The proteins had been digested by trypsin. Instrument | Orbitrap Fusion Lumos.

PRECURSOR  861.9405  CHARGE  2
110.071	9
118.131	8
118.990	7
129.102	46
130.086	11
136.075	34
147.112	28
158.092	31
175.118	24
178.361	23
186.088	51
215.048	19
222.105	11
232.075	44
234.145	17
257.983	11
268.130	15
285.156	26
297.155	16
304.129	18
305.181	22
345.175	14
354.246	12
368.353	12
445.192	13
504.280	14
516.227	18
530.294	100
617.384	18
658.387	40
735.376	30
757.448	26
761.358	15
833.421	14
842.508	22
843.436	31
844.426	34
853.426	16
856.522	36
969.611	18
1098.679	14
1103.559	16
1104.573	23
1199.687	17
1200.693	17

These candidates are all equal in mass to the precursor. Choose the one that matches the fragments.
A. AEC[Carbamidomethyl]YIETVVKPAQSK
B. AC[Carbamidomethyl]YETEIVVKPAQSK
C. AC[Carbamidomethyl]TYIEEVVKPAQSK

B (AC[Carbamidomethyl]YETEIVVKPAQSK).

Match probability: 0.99
Fragment assignments: 147.112 (y1+), 234.145 (y2+), 530.294 (y5+), 658.387 (y6+), 757.448 (y7+), 856.522 (y8+), 969.611 (y9+), 1199.687 (y11+), 232.075 (b2+), 129.102 (y1-H2O+), 130.086 (y1-NH3+), 345.175 (y3-NH3+), 853.426 (p-NH3++), 297.155 (int(PAQ)), 136.075 (Imm-Y), 1200.693 (y11+ M+1)